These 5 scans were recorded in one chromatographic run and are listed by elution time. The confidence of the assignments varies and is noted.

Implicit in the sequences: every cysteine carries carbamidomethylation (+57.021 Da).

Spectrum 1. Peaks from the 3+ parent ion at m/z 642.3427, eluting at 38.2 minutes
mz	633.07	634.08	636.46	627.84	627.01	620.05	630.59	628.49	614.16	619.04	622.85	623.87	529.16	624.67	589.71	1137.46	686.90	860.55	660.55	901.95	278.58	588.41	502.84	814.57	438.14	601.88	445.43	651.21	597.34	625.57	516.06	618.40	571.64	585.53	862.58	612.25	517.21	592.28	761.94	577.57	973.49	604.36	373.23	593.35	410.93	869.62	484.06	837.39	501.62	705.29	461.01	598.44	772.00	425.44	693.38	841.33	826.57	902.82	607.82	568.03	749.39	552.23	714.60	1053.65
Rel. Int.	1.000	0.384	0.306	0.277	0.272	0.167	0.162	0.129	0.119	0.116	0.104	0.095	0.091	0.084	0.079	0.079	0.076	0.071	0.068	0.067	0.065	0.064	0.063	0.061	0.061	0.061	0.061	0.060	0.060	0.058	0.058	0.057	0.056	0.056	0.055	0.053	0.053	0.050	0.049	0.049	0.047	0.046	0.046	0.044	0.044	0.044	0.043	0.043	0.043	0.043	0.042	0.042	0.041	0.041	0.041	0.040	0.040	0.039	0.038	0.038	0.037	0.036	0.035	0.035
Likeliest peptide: no peptide assigned

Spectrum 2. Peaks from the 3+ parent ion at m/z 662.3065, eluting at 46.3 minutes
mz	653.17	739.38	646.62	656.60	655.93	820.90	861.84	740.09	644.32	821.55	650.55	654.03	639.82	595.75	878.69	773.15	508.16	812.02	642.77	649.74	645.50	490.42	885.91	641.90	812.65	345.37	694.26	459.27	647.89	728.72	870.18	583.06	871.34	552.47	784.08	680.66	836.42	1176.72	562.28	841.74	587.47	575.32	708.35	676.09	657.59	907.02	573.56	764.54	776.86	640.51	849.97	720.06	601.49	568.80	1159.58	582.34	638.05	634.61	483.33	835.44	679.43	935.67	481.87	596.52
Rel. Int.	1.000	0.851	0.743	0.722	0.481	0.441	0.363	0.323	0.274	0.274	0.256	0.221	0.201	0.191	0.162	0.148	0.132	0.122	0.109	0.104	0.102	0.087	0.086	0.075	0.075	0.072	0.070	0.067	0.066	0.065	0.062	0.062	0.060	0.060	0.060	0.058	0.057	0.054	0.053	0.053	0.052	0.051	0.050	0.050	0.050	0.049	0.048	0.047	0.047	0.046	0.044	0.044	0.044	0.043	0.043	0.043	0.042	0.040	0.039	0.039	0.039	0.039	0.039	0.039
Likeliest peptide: DGGDYWTSDAGPLEAFKR
Est. probability: 99%
Mods: none | Elemental formula: C88H125N23O30 | Order not shown by the fragments: D9-L13, E14-R18
Fragment annotation:
- b9-H2O++, 490.42
- b5, 508.16
- y10++, 552.47
- y11++, 595.75
- y12++, 646.62
- y5, 650.55
- parent-H2O+++, 656.60
- b6, 694.26
- y13++, 739.38
- y14-H2O++, 812.02
- y14++, 820.90
- y15++, 878.69
- y16++, 907.02
- y17++, 935.67

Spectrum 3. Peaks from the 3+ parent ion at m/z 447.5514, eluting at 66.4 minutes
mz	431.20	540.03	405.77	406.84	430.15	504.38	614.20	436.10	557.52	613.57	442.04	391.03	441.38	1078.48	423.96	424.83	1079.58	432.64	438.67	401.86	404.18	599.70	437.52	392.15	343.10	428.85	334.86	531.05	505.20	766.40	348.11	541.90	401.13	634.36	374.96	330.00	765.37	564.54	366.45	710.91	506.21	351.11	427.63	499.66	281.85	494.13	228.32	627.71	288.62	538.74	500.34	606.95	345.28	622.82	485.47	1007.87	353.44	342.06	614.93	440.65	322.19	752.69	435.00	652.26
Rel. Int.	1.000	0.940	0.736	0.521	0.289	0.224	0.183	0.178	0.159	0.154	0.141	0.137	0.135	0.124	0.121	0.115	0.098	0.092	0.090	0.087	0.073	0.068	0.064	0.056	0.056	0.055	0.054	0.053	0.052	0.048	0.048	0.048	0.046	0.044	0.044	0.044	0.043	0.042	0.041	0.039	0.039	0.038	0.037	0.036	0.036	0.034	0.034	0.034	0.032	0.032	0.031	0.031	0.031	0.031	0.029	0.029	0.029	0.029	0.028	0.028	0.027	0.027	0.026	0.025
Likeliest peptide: not identified

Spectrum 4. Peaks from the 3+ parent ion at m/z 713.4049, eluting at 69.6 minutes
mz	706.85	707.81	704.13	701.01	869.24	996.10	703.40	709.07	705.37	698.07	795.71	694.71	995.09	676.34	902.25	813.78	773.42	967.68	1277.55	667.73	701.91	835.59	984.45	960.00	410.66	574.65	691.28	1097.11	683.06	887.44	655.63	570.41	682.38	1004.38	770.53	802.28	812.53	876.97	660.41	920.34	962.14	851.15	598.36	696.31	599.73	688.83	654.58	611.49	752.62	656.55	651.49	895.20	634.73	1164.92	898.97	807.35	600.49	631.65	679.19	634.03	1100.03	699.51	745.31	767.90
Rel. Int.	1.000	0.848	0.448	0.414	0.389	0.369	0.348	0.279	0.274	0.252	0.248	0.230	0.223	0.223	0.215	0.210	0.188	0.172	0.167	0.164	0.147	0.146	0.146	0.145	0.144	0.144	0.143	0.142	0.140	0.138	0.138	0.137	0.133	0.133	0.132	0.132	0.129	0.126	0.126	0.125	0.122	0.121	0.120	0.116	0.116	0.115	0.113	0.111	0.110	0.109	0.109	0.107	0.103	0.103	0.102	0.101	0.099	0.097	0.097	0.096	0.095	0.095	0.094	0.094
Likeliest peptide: no peptide assigned

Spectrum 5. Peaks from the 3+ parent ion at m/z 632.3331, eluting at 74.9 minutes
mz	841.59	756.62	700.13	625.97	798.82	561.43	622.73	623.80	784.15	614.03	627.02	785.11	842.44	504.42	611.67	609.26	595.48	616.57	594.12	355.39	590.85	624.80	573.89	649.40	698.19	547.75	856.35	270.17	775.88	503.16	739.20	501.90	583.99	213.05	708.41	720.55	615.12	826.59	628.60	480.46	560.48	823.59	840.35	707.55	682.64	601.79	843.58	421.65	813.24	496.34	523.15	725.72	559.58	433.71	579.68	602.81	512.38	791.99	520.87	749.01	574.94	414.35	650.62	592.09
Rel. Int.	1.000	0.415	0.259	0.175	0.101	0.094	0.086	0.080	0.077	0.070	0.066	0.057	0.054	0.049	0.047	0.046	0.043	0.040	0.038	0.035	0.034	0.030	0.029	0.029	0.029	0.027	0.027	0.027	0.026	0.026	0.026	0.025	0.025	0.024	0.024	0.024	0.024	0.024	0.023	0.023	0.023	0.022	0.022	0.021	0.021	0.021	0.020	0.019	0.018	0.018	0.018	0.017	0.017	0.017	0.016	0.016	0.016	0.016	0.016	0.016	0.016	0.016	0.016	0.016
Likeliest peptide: unidentified

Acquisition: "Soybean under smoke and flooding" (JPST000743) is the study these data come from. Sample details: organism: Glycine max. Digestion enzyme: trypsin. Instrument used: LTQ Orbitrap. Fragment tolerance: 0.5 m/z.